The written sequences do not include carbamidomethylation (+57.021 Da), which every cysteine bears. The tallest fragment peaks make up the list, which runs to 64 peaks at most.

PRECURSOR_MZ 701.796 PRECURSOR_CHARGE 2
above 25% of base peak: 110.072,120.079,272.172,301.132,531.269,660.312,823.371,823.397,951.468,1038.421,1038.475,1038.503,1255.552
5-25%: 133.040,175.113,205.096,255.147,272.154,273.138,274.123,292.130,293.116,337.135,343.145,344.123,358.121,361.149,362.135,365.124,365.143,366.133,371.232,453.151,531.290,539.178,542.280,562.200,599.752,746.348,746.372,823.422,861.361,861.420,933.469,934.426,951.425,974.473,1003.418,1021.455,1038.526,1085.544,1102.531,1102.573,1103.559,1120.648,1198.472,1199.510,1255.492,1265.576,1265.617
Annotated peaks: y2 = 272.172; y4 = 531.269; y5 = 660.312; y6 = 823.371; y7 = 951.425; y8 = 1038.475; y9++ = 599.752; b2 = 205.096; b3 = 365.124; y2-NH3 = 255.147; y7-NH3 = 934.426; y8-NH3 = 1021.455; b5-H2O = 562.200; a3 = 337.135; int. QY = 292.130; immonium F = 120.079
Possible peptides:
* FGCSQYECVPR, probability 99%
Monoisotopic mass: 1401.5806 Da; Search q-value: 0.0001; Measured neutral mass: 1401.577 Da

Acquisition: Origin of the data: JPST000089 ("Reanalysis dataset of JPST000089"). The sample derives from Homo sapiens. Peptides were identified with three search engines combined by a search-engine-independent score at 1% false discovery rate. Runs appear to be repeated analyses of one cell line without experimental groups. Fibroblast protein digest analysed without prefractionation on a 2 m monolithic silica C18 capillary column, TripleTOF 5600; searched with ProteinPilot, X!Tandem and Comet against UniProt/Swiss-Prot human, 1% FDR by target-decoy. Proteins were subjected to digestion with trypsin. The mass spectrometer used for acquisition was TripleTOF 5600.